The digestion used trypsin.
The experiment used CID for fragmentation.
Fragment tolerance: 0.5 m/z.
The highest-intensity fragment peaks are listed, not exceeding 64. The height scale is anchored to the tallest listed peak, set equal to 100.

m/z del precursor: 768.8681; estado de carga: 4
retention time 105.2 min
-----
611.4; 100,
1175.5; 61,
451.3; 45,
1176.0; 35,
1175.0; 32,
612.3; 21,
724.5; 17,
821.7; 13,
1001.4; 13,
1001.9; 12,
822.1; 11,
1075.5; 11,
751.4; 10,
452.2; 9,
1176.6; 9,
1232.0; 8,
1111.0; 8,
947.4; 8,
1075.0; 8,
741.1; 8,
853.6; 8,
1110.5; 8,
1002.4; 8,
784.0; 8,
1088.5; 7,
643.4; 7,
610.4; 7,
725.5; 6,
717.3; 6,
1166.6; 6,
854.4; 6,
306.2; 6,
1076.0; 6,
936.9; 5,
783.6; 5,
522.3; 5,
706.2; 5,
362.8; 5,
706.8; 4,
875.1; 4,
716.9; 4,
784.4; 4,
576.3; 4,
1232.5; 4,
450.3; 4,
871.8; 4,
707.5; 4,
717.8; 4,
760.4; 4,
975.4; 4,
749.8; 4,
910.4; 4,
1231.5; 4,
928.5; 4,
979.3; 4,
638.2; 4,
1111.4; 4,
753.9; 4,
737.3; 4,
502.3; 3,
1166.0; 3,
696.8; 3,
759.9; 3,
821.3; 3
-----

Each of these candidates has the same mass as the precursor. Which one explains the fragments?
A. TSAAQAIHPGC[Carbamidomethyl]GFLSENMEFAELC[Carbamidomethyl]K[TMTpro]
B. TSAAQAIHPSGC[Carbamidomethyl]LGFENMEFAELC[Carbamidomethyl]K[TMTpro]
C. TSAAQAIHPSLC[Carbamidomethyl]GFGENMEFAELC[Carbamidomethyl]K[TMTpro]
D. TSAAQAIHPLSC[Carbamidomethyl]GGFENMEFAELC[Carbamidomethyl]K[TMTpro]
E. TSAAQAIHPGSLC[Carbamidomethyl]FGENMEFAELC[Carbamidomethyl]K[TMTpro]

A, TSAAQAIHPGC[Carbamidomethyl]GFLSENMEFAELC[Carbamidomethyl]K[TMTpro].

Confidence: 99%
Annotated peaks: 451.3 -> y1+ | 452.2 -> y1+ isotope | 576.3 -> b12++ | 611.4 -> y2+ | 612.3 -> y2+ isotope | 643.4 -> b7+ | 707.5 -> y3-NH3+ | 724.5 -> y3+ | 725.5 -> y3+ isotope | 741.1 -> b15-H2O++ | 853.6 -> y4+ | 1001.4 -> b19++ | 1075.0 -> b20++ | 1111.0 -> b21++ | 1175.5 -> b22++ | 1232.0 -> b23++